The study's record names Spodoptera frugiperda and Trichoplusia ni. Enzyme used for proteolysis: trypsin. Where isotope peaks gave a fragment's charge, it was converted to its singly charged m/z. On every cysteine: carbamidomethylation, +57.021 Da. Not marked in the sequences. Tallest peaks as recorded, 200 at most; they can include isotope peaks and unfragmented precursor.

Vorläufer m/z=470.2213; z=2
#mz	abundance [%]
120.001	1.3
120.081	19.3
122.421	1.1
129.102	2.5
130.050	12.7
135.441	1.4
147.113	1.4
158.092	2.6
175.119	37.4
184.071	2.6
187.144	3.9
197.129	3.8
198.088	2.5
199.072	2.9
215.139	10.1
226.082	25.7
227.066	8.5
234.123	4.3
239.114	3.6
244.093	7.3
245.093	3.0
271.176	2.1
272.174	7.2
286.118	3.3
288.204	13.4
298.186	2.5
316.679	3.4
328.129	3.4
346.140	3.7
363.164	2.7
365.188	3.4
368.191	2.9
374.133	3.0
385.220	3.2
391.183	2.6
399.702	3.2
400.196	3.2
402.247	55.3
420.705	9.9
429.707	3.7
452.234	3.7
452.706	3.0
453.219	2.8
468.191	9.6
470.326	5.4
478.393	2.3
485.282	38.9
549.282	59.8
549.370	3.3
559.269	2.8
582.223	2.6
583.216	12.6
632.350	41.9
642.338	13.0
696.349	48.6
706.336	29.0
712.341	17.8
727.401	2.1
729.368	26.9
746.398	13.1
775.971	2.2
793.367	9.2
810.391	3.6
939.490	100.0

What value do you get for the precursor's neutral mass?
938.428 Da, found by subtracting 1.00728 from the m/z and multiplying the difference by 2.

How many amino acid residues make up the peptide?
Its length is 7 residues.

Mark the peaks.
y1 175.119 | y2 288.204 | y3 402.247 | y4 549.282 | y5 696.349 | y6 810.391 | b1 130.050 | b2 244.093 | y1-17 158.092 | y2-17 271.176 | y3-17 385.220 | y4-64 485.282 | y5-64 632.350 | y6-64 746.398 | y6-17 793.367 | b2-18 226.082 | b2-17 227.066 | b3-17 374.133 | a3 363.164 | immonium F 120.081

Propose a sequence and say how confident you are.
[Acetyl]-SNFM[Oxidation]NLR
Posterior probability: 99%

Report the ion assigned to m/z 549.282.
Identity of m/z 549.282: y4 - the last 4 residues (MNLR), charge 1+.

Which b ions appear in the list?
b1 and b2.

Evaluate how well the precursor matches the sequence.
The m/z calculates to 470.2213, so the error is 0.0 ppm.

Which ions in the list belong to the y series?
y1, y2, y3, y4, y5 and y6.